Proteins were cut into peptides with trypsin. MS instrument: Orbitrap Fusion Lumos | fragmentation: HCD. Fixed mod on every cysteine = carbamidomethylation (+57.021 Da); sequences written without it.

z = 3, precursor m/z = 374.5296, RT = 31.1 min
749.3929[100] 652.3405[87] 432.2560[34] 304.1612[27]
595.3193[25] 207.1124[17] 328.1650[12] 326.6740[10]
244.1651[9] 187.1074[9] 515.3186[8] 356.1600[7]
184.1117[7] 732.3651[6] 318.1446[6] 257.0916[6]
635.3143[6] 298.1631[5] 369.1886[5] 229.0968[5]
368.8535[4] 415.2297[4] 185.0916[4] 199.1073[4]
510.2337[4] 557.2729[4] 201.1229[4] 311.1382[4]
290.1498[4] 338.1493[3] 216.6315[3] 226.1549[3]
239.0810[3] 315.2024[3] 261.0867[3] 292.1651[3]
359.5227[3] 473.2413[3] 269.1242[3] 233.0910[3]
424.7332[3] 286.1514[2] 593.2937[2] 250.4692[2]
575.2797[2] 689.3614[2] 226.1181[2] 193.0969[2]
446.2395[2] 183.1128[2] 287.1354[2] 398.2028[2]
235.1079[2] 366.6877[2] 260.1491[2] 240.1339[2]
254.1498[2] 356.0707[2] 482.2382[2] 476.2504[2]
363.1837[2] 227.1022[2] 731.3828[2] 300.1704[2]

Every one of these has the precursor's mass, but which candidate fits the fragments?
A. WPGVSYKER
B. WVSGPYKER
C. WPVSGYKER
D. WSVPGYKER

It's D: WSVPGYKER.

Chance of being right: 0.99
Peak assignments: {"749.3929": "y6", "652.3405": "y5", "432.2560": "y3", "304.1612": "y2", "595.3193": "y4", "326.6740": "y5^2+", "187.1074": "int(SV)", "732.3651": "y6-NH3", "318.1446": "int(PGY)", "635.3143": "y5-NH3", "298.1631": "y4^2+", "369.1886": "parent-NH3^3+ 13C", "368.8535": "parent-NH3^3+", "415.2297": "y3-NH3", "216.6315": "y3^2+", "292.1651": "int(YK)", "424.7332": "y7^2+", "286.1514": "y2-H2O", "250.4692": "y6^3+", "575.2797": "int(PGYKE)", "446.2395": "int(PGYK)", "287.1354": "y2-NH3", "366.6877": "y6-NH3^2+", "254.1498": "int(VPG)", "731.3828": "y6-H2O"}